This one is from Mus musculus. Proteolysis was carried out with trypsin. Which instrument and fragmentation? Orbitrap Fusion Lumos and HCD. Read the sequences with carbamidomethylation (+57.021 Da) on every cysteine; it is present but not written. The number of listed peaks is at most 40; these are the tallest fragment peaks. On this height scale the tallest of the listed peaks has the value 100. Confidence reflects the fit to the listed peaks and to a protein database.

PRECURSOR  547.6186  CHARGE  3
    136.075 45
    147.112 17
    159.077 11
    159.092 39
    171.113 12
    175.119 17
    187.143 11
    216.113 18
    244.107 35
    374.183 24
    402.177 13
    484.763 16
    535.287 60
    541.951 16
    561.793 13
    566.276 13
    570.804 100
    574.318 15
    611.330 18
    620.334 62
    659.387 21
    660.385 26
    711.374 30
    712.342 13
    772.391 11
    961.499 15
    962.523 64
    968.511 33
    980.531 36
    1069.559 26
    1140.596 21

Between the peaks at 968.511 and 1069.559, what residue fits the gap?
A difference of 101.048 is observed; it matches threonine (T), residue mass 101.048.

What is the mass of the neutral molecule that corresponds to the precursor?
The neutral mass is 1639.834 Da, from (m/z − 1.00728) × 3.

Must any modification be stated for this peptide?
The answer is no.

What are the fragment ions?
147.112 = y1 | 159.077 = b2 | 159.092 = immonium W | 171.113 = internal VA | 216.113 = internal GW-CO | 244.107 = internal GW | 374.183 = a4 | 402.177 = b4 | 484.763 = y9++ | 535.287 = y10++ | 541.951 = precursor-NH3+++ | 561.793 = y11-H2O++ | 570.804 = y11++ | 574.318 = y5 | 611.330 = y12-H2O++ | 620.334 = y12++ | 711.374 = y6 | 712.342 = b14++ | 968.511 = y9 | 1069.559 = y10 | 1140.596 = y11

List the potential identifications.
#1 GTGWVATGSLHVEQAK (99%)

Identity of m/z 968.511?
Peak m/z 968.511 -> y9: the last 9 residues (GSLHVEQAK), charge 1+.